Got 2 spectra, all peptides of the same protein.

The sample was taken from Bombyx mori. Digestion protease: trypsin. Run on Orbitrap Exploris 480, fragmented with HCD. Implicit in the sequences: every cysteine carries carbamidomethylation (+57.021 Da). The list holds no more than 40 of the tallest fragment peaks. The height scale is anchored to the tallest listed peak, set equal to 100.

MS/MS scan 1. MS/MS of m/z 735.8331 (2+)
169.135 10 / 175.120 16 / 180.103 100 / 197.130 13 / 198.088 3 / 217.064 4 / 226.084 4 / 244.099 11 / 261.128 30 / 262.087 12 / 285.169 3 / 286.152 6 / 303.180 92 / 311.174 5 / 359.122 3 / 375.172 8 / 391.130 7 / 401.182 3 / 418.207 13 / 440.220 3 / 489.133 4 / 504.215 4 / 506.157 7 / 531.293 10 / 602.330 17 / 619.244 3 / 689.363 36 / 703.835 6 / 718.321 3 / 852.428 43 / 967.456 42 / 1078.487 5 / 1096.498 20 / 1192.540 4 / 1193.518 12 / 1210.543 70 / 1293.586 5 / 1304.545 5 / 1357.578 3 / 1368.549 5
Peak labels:
y1	175.12
y2	303.18
y3	418.21
y4	531.29
y5	602.33
y6	689.36
y7	852.43
y8	967.46
y9	1096.50
y10	1210.54
y11	1357.58
b2	261.13
b3	375.17
b4	504.22
b5	619.24
y2-H2O	285.17
y2-NH3	286.15
y3-NH3	401.18
y9-H2O	1078.49
y10-H2O	1192.54
y10-NH3	1193.52
y11-CH4SO	1293.59
b2-CH4SO	197.13
b3-CH4SO	311.17
b4-CH4SO	440.22
prec-CH4SO²⁺	703.84
int. M[Oxidation]N	262.09
int. NED	359.12
int. M[Oxidation]NE	391.13
int. M[Oxidation]NED	506.16
Peptide candidates:
#1 IM[Oxidation]NEDYSALDQR (0.99)

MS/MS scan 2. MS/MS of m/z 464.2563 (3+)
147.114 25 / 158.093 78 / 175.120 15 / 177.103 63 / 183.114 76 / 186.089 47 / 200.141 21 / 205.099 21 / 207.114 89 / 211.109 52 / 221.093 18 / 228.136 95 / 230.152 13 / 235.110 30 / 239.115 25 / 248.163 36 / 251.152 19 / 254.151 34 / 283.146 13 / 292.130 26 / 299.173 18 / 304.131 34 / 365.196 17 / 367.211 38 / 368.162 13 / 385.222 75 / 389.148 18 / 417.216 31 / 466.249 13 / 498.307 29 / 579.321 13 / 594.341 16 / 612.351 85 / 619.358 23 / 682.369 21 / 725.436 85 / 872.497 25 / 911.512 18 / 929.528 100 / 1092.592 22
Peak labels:
y1	147.11
y2	248.16
y3	385.22
y4	498.31
y5	612.35
y6	725.44
y7	872.50
y8	929.53
y9	1092.59
b2	228.14
b3	299.17
y2-H2O	230.15
y3-H2O	367.21
y5-H2O	594.34
y8-H2O	911.51
b2-NH3	211.11
a2	200.14
int. NA-CO	158.09
int. GF-CO	177.10
int. NA	186.09
int. GF	205.10
int. AY-CO	207.11
int. YG	221.09
int. AY	235.11
int. HT	239.12
int. LH	251.15
int. AYG	292.13
int. NLH	365.20
int. YGF	368.16
Peptide candidates:
#1 LNAYGFLNLHTK (0.99)

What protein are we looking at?
Carboxylesterase type B domain-containing protein (A0A8R2ALI7).

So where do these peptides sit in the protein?
LNAYGFLNLHTK (152-163), IMNEDYSALDQR (346-357).

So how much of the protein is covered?
They account for 24 of the protein's 535 residues (4%).